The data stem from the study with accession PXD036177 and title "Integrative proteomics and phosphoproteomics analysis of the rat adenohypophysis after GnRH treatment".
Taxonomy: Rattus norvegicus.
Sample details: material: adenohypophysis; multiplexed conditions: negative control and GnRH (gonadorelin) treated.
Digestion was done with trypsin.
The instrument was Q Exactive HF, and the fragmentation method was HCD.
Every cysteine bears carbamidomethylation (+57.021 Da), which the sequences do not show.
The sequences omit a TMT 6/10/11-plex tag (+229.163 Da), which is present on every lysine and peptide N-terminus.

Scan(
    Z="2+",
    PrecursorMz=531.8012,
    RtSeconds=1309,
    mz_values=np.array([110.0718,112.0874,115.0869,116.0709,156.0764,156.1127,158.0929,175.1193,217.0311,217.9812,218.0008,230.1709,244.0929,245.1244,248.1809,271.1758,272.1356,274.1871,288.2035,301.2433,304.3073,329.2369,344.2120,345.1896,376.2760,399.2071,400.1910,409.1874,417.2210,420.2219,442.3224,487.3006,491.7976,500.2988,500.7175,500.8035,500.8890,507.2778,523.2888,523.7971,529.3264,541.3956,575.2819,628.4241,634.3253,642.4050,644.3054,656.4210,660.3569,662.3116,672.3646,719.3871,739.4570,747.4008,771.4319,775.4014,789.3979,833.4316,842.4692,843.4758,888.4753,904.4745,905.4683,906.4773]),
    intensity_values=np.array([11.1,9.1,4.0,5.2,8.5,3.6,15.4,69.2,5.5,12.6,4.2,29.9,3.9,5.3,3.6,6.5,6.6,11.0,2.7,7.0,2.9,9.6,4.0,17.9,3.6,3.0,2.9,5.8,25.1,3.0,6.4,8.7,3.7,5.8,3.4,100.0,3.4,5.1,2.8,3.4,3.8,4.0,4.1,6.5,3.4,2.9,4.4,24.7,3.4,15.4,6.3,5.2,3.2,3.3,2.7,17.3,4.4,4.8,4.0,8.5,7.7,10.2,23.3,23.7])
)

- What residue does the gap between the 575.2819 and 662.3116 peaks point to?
  Peak-to-peak difference 87.0297; matches serine (S), residue mass 87.0320.

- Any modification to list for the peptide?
  No, nothing to report.

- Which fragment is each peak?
  y1 +R = 175.1193; y2 +L = 288.2035; y6 = 719.3871; b1 +N = 344.2120; b3 +CA = 575.2819; b4 +S = 662.3116; b5 +L = 775.4014; b6 +L = 888.4753; y1-NH3 = 158.0929; y2-NH3 = 271.1758; b4-H2O = 644.3054; a5 = 747.4008; precursor-NH3(2+) = 523.2888; R-NH3 immonium = 112.0874; intact tag = 230.1709

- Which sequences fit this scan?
  NCASLLR [highly likely, 95%]

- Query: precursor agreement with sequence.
  +2.2 ppm, based on a calculated m/z of 531.8000.

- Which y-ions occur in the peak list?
  y1, y2 and y6.

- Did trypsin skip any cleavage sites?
  None were missed.

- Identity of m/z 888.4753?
  The m/z 888.4753 peak is b6, meaning the first 6 residues (NCASLL), charge 1+.